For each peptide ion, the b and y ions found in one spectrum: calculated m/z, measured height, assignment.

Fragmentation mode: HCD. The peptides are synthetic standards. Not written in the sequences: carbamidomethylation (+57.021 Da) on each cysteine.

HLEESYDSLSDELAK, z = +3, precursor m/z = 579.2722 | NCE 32
147.113:90 [y1]
218.150:150 [y2]
251.150:250 [b2]
331.234:100 [y3]
331.671:10 [y6 2+]
380.193:70 [b3]
388.213:10 [y7 2+]
460.277:110 [y4]
509.235:160 [b4]
575.304:160 [y5]
596.267:430 [b5]
662.336:999 [y6]
743.333:10 [y13 2+]
759.331:120 [b6]
775.420:180 [y7]
862.452:190 [y8]
874.358:230 [b7]
961.390:150 [b8]
977.479:110 [y9]

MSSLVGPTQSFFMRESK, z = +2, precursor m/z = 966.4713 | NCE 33
147.113:40 [y1]
219.080:110 [b2]
234.145:80 [y2]
306.112:210 [b3]
419.196:170 [b4]
518.264:40 [b5]
519.289:40 [y4]
650.329:90 [y5]
679.332:110 [y11 2+]
707.843:480 [y12 2+]
757.377:160 [y13 2+]
797.397:90 [y6]
944.466:110 [y7]
1031.498:260 [y8]
1159.556:70 [y9]
1260.604:80 [y10]
1357.657:400 [y11]
1414.678:999 [y12]
1513.747:200 [y13]

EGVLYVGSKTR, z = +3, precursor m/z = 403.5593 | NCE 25
175.119:10 [y1]
187.071:30 [b2]
246.150:10 [y4 2+]
274.661:140 [y5 2+]
276.167:20 [y2]
324.195:400 [y6 2+]
404.262:30 [y3]
405.727:999 [y7 2+]
462.269:579 [y8 2+]
491.294:30 [y4]
511.803:50 [y9 2+]
540.314:40 [y10 2+]
548.315:420 [y5]
647.383:150 [y6]
810.447:40 [y7]

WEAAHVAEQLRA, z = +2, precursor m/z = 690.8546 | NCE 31
246.156:40 [y2]
316.129:280 [b2]
359.240:40 [y3]
387.166:310 [b3]
458.203:70 [b4]
462.257:360 [y8 2+]
487.299:120 [y4]
497.775:110 [y9 2+]
533.294:280 [y10 2+]
568.280:30 [b10 2+]
595.262:220 [b5]
597.815:170 [y11 2+]
616.341:220 [y5]
646.331:50 [b11 2+]
687.378:999 [y6]
694.331:190 [b6]
765.368:60 [b7]
786.447:759 [y7]
923.506:689 [y8]
994.543:330 [y9]
1065.580:450 [y10]
1194.623:80 [y11]

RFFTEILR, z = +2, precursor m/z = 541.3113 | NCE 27
175.119:851 [y1]
288.203:67 [y2]
304.177:81 [b2]
401.287:486 [y3]
631.377:67 [y5]
681.336:756 [b5]
778.446:189 [y6]
794.420:648 [b6]
907.504:999 [b7]
925.514:621 [y7]

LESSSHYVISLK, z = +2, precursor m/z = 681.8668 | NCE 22
147.113:160 [y1]
243.134:340 [b2]
260.197:70 [y2]
330.166:90 [b3]
347.229:250 [y3]
417.198:20 [b4]
430.255:20 [y7 2+]
460.313:110 [y4]
504.230:50 [b5]
517.287:60 [y9 2+]
559.381:70 [y5]
560.803:999 [y10 2+]
625.325:320 [y11 2+]
641.289:90 [b6]
722.445:140 [y6]
804.352:80 [b7]
859.504:140 [y7]
903.421:110 [b8]
946.536:120 [y8]
1016.505:170 [b9]
1033.568:100 [y9]
1103.537:90 [b10]
1120.600:380 [y10]
1216.621:60 [b11]
1249.642:30 [y11]

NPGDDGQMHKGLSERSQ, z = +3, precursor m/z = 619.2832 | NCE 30
147.076:109 [y1]
212.103:217 [b2]
384.151:43 [b4]
390.210:43 [y3]
452.746:174 [y8 2+]
519.252:43 [y4]
521.275:152 [y9 2+]
586.796:130 [y10 2+]
606.284:369 [y5]
650.825:22 [y11 2+]
679.336:369 [y12 2+]
719.368:109 [y6]
736.849:282 [y13 2+]
776.390:565 [y7]
794.363:369 [y14 2+]
822.873:999 [y15 2+]
871.400:196 [y16 2+]
904.485:130 [y8]
1041.544:43 [y9]

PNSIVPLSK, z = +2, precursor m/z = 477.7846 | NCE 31
147.113:60 [y1]
212.103:320 [b2]
234.145:240 [y2]
299.135:140 [b3]
347.229:40 [y3]
412.219:90 [b4]
444.282:999 [y4]
511.287:100 [b5]
543.350:300 [y5]
608.340:20 [b6]
656.434:70 [y6]
721.424:10 [b7]
743.466:280 [y7]
857.509:270 [y8]

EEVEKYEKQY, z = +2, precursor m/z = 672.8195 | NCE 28
182.081:172 [y1]
259.092:999 [b2]
310.140:408 [y2]
358.161:204 [b3]
429.721:107 [y6 2+]
438.235:269 [y3]
487.203:193 [b4]
494.243:64 [y7 2+]
518.253:86 [b8 2+]
543.777:516 [y8 2+]
567.277:150 [y4]
582.283:956 [b9 2+]
608.298:215 [y9 2+]
615.298:118 [b5]
730.341:365 [y5]
778.362:269 [b6]
858.436:494 [y6]
907.404:494 [b7]
987.478:516 [y7]
1035.499:687 [b8]
1086.547:419 [y8]

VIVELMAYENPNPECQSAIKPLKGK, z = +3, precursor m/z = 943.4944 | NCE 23
147.113:48 [y1]
213.160:464 [b2]
312.228:166 [b3]
441.271:380 [b4]
542.366:190 [y5]
554.355:333 [b5]
670.461:71 [y6]
685.395:214 [b6]
728.403:107 [y13 2+]
756.432:226 [b7]
785.424:48 [y14 2+]
833.951:701 [y15 2+]
890.972:619 [y16 2+]
919.496:107 [b8]
955.494:523 [y17 2+]
1037.025:999 [y18 2+]
1048.538:48 [b9]
1072.544:951 [y19 2+]
1138.064:999 [y20 2+]
1162.581:48 [b10]
1194.606:380 [y21 2+]
1259.127:309 [y22 2+]
1259.634:416 [b11]
1308.662:428 [y23 2+]

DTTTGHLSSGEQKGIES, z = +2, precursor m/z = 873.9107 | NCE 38
106.050:50 [y1]
217.082:659 [b2]
235.092:90 [y2]
318.130:20 [b3]
419.177:30 [b4]
476.199:50 [b5]
533.293:400 [y5]
543.739:30 [b11 2+]
613.258:999 [b6]
636.315:50 [y12 2+]
661.352:30 [y6]
664.826:20 [y13 2+]
700.326:300 [b14 2+]
726.342:539 [b7]
756.868:30 [b15 2+]
813.374:290 [b8]
847.416:30 [y8]
900.406:90 [b9]
934.448:60 [y9]
957.427:110 [b10]
1021.480:110 [y10]
1086.470:340 [b11]
1134.564:60 [y11]
1214.528:240 [b12]
1271.623:30 [y12]

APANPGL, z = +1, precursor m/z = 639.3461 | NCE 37
132.102:340 [y1]
169.097:200 [b2]
240.134:200 [b3]
286.176:999 [y3]
354.177:959 [b4]
568.309:140 [y6]

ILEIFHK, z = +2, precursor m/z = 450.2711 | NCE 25
147.113:40 [y1]
227.175:340 [b2]
284.172:90 [y2]
337.187:20 [y5 2+]
356.218:70 [b3]
393.729:170 [y6 2+]
431.240:100 [y3]
544.324:160 [y4]
673.367:999 [y5]
753.429:20 [b6]
786.451:500 [y6]

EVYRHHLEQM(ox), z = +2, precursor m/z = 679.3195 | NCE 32
166.053:509 [y1]
229.118:110 [b2]
294.112:360 [y2]
411.704:549 [b6 2+]
423.154:80 [y3]
468.246:380 [b7 2+]
532.767:969 [b8 2+]
536.238:100 [y4]
548.283:440 [b4]
565.264:50 [y8 2+]
596.797:719 [b9 2+]
614.798:80 [y9 2+]
673.297:190 [y5]
685.342:749 [b5]
810.356:60 [y6]
822.401:999 [b6]
935.485:599 [b7]
1064.527:559 [b8]
1129.521:80 [y8]
1192.586:50 [b9]